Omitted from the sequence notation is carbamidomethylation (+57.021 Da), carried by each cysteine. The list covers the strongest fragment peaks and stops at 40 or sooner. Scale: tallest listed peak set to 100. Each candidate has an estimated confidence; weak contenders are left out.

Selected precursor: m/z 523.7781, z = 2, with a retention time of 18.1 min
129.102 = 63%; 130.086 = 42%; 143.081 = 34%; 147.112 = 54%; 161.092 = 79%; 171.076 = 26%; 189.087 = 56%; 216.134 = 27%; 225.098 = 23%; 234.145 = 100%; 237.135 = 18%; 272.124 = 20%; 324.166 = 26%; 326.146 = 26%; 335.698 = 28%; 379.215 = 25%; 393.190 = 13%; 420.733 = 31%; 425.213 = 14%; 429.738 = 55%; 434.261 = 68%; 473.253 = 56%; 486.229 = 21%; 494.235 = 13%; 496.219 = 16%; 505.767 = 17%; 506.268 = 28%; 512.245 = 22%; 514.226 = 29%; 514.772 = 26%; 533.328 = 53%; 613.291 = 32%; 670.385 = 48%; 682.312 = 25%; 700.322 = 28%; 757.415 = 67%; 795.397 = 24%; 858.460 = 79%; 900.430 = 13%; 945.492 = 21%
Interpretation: TSTSHVSISK (very high, 99%)
PTMs: none
Elemental formula: C43H75N13O17
Monoisotopic mass: 1045.5404 Da
Precursor error: +1.2 ppm
Intensity explained: 91%
Cleavages seen: 9 of 9
Protein match: Mucin-5AC (MUC5AC, P98088)
Location: 3202-3211
Precursor neutral mass: 1045.542 Da
Peaks accounted for: 147.112 y1, 234.145 y2, 434.261 y4, 533.328 y5, 670.385 y6, 335.698 y6^2, 757.415 y7, 379.215 y7^2, 858.460 y8, 429.738 y8^2, 945.492 y9, 473.253 y9^2, 189.087 b2, 514.226 b5, 613.291 b6, 700.322 b7, 900.430 b9, 129.102 y1-H2O, 130.086 y1-NH3, 216.134 y2-H2O, 420.733 y8-H2O^2, 171.076 b2-H2O, 272.124 b3-H2O, 496.219 b5-H2O, 682.312 b7-H2O, 795.397 b8-H2O, 161.092 a2, 486.229 a5, 514.772 parent-H2O^2, 225.098 int. SH, 237.135 int. HV, 324.166 int. SHV, 326.146 int. TSH, 425.213 int. TSHV

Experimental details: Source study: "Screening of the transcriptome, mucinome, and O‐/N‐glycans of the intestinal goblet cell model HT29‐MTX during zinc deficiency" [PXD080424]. Source organism: Homo sapiens. Digest: trypsin. Acquisition details: instrument Orbitrap Eclipse, fragmentation HCD.